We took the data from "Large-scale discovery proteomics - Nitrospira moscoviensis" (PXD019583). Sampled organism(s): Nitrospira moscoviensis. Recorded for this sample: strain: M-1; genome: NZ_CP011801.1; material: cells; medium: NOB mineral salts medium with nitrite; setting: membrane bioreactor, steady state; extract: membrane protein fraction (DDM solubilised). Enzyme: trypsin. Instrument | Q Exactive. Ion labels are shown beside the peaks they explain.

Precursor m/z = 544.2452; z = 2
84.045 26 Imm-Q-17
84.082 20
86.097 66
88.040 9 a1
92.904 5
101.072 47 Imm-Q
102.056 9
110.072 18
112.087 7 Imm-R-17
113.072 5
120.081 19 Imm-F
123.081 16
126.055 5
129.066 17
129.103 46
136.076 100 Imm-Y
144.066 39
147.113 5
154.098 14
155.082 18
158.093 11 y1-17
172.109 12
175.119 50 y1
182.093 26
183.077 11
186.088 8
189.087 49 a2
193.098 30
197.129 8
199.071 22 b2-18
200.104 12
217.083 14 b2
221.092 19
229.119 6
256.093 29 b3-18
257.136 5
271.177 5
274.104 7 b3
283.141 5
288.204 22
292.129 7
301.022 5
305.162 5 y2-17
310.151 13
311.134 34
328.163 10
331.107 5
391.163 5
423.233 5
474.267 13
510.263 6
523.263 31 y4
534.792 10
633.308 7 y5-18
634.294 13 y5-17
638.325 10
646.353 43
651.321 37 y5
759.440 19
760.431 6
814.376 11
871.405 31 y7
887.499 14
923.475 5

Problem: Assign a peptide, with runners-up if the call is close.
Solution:
- DTGYQSNFR - 99%

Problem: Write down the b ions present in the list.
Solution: b2 and b3.

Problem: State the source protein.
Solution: Putative Nitrite oxidoreductase, alpha subunit (NITMOv2_4033, A0A0K2GIJ5), residues 1041 to 1049; it is shared, with other genes numbering 4.

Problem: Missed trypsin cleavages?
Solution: There are none.